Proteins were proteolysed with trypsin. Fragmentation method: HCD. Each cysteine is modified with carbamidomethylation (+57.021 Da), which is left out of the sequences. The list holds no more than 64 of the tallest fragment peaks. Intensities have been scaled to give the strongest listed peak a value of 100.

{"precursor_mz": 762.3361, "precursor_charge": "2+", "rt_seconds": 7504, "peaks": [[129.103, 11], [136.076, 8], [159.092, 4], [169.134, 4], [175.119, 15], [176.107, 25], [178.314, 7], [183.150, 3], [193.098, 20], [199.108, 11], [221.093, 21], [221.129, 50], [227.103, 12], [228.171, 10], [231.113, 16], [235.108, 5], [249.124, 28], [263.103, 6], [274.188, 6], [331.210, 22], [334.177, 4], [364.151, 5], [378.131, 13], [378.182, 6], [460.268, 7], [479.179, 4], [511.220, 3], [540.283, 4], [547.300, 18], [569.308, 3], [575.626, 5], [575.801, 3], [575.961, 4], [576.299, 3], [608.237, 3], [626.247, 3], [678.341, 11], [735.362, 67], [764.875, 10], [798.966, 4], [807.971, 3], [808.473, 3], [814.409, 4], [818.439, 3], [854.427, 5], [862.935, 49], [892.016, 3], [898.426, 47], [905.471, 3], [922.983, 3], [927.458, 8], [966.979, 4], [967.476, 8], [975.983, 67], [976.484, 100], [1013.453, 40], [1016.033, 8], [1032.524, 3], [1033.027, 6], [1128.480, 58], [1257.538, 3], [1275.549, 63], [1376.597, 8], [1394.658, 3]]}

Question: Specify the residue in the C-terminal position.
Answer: R, that is, arginine.

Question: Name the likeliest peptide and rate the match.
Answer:
* FTFDDYGMSWVR (firm)

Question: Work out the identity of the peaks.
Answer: 136.08 imm(Y), 159.09 imm(W), 175.12 y1, 193.10 int YG-CO, 221.09 int YG, 221.13 a2, 231.11 b2-H2O, 235.11 int FD-CO, 249.12 b2, 263.10 int FD, 274.19 y2, 364.15 int TFD, 378.13 int FDD, 378.18 b3-H2O, 460.27 y3, 479.18 int TFDD, 511.22 b4, 547.30 y4, 608.24 b5-H2O, 626.25 b5, 678.34 y5, 735.36 y6, 898.43 y7, 1013.45 y8, 1128.48 y9, 1257.54 y10-H2O, 1275.55 y10, 1376.60 y11

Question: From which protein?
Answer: Immunoglobulin heavy variable 3-20 (IGHV3-20, A0A0C4DH32), residues 46 to 57.

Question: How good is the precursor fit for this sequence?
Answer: Theoretical m/z = 762.3348, thus error = +1.7 ppm.